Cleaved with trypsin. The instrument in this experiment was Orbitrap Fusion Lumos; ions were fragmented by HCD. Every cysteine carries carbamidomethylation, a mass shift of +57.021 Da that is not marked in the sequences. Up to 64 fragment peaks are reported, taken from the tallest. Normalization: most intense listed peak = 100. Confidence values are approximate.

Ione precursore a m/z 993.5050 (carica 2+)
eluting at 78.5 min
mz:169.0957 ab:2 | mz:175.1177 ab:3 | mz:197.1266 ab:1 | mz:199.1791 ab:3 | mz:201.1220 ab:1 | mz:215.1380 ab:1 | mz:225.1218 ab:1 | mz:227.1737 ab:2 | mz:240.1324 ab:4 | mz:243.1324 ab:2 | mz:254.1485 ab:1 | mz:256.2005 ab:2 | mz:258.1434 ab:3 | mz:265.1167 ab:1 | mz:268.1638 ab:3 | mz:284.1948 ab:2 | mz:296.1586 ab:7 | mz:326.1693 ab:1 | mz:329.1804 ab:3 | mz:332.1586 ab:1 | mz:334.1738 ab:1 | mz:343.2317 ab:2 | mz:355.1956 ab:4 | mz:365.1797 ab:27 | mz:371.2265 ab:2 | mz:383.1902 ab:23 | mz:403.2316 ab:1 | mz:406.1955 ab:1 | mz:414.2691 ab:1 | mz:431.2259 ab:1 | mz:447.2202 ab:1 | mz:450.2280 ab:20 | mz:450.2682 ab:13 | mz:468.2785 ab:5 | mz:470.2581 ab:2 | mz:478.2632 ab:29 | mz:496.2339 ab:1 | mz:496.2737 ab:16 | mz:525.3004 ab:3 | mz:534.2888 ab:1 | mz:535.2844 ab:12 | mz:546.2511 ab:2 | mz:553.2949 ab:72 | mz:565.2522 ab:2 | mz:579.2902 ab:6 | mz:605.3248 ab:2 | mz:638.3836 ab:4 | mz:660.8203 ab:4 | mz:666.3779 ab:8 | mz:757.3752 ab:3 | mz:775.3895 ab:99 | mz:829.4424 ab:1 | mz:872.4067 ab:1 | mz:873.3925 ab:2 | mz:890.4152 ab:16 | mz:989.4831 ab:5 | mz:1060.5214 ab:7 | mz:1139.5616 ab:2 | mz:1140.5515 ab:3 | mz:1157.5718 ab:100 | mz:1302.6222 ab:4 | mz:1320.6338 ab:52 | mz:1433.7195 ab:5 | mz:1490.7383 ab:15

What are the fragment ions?
1157.5718 is y11; 775.3895 is y7; 553.2949 is b6; 1320.6338 is y12; 478.2632 is b5-H2O; 365.1797 is b4-H2O; 383.1902 is b4; 450.2280 is y4; 890.4152 is y8; 496.2737 is b5; 1490.7383 is y14; 535.2844 is b6-H2O; 666.3779 is b7; 296.1586 is b3; 1060.5214 is y10; 579.2902 is y11++; 989.4831 is y9; 468.2785 is a5; 1433.7195 is y13; 240.1324 is internal SLG-H2O; 638.3836 is a7; 1302.6222 is y12-H2O; 355.1956 is a4; 660.8203 is y12++; 525.3004 is a6; 258.1434 is internal SLG; 1140.5515 is y11-NH3; 757.3752 is y7-H2O; 175.1177 is y1; 268.1638 is a3; 329.1804 is internal ASLG; 1139.5616 is y11-H2O; 565.2522 is y5; 371.2265 is internal SLGI; 873.3925 is y8-NH3; 284.1948 is internal LGI; 169.0957 is internal PA; 332.1586 is internal YPA; 431.2259 is internal GIYP; 334.1738 is internal GIY; 225.1218 is b2; 197.1266 is a2; 201.1220 is internal SL; 829.4424 is b8; 872.4067 is y8-H2O; 326.1693 is internal DPL

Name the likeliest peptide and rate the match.
[-17.0265]-QIASLGIYPAVDPLDSTSR, 0.99

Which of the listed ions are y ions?
y1, y4, y5, y7, y8, y9, y10, y11, y12, y13 and y14.

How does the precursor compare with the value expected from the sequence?
Calculated m/z: 993.5126; error: -7.6 ppm.